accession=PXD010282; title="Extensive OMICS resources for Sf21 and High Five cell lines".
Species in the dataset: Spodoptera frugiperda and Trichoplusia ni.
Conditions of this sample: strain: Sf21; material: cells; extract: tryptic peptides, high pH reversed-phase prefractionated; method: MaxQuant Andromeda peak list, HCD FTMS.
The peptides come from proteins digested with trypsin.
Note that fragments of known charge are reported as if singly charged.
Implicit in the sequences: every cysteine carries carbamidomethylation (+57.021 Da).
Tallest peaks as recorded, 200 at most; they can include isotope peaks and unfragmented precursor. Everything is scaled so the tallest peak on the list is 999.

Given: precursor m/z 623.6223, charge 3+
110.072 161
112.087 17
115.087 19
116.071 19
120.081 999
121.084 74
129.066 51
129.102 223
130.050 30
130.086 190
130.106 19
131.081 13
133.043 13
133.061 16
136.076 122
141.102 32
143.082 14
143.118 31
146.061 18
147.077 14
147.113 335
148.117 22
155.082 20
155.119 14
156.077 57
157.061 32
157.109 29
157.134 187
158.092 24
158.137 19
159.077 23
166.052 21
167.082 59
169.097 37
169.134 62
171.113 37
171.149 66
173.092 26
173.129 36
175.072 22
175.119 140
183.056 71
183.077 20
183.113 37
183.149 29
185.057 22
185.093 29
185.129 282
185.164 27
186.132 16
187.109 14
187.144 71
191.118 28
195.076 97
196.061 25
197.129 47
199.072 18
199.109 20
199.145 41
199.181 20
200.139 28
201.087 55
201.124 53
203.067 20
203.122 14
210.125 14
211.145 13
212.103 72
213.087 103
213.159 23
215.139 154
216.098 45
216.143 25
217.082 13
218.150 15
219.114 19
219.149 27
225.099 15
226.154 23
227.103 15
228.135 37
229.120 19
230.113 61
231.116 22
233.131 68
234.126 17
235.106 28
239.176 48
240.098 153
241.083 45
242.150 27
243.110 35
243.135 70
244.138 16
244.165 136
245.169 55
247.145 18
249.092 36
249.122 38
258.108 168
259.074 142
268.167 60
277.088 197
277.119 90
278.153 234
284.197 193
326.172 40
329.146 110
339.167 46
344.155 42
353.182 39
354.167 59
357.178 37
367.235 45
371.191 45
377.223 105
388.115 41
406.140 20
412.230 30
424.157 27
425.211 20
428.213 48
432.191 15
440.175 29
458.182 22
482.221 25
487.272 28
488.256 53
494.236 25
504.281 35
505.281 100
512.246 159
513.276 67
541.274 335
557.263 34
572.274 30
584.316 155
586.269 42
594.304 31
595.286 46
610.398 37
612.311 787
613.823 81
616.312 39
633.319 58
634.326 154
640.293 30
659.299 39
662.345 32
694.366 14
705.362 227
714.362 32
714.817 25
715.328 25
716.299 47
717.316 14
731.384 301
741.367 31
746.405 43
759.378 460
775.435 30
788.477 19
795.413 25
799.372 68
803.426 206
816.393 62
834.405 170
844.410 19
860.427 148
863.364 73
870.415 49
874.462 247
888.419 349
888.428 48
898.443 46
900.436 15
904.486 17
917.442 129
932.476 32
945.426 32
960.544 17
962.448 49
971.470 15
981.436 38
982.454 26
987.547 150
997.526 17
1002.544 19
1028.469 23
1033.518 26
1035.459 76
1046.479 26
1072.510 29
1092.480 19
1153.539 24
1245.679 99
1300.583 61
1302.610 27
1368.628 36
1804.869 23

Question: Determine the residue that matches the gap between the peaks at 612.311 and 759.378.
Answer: A difference of 147.067 is observed; it matches phenylalanine (F), residue mass 147.068.

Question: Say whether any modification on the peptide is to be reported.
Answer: Yes. Modification(s): oxidation on M9.

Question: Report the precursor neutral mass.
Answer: Mass (neutral) 1867.845 Da, computed as (m/z − 1.00728) × 3.

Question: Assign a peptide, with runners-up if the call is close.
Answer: RPASEAFEM(+15.99)EAEQVMK (confidence 0.99)

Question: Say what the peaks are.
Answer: 112.087: imm(R-NH3), 120.081: imm(F), 121.084: imm(F) M+1, 129.102: y1-H2O+, 130.086: y1-NH3+, 130.106: y1-H2O+ M+1, 131.081: int AS-CO, 141.102: int PA-CO, 147.113: y1+, 148.117: y1+ M+1, 159.077: int AS, 169.097: int PA, 173.092: int EA-CO, 183.077: int EA-H2O, 191.118: int AF-CO, 199.072: int SE-H2O, 200.139: int QV-CO, 201.087: int EA, 203.122: int VM-CO, 217.082: int SE, 219.114: int AF, 228.135: int QV, 230.113: int EQ-CO, 231.116: int VM, 240.098: int EQ-H2O, 249.092: int EM(+15.99)-CO, 249.122: int FE-CO, 258.108: int EQ, 259.074: int EM(+15.99)-H2O, 277.088: int EM(+15.99), 277.119: int FE, 278.153: y2+, 329.146: int AEQ, 339.167: int EQV-H2O, 353.182: y6++, 357.178: int EQV, 371.191: b7-H2O++, 377.223: y3+, 406.140: int FEM(+15.99)-H2O, 412.230: b4+, 424.157: int FEM(+15.99), 428.213: int AEQV, 482.221: y8-H2O++, 487.272: y4-H2O+, 488.256: y4-NH3+, 505.281: y4+, 513.276: a5+, 541.274: b5+, 584.316: a6+, 594.304: b6-H2O+, 595.286: b6-NH3+, 612.311: b6+, 616.312: y5-H2O+, 634.326: y5+, 705.362: y6+, 731.384: a7+, 741.367: b7-H2O+, 759.378: b7+, 816.393: y7-H2O+, 834.405: y7+, 860.427: a8+, 870.415: b8-H2O+, 888.419: b8+, 917.442: y8-CH4SO+, 981.436: y8+, 1035.459: b9+, 1046.479: y9-CH4SO+, 1092.480: y9-H2O+, 1300.583: b12-CH4SO+

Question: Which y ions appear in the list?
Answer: y1, y2, y3, y4, y5, y6, y7 and y8.

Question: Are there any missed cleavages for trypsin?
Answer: There are none.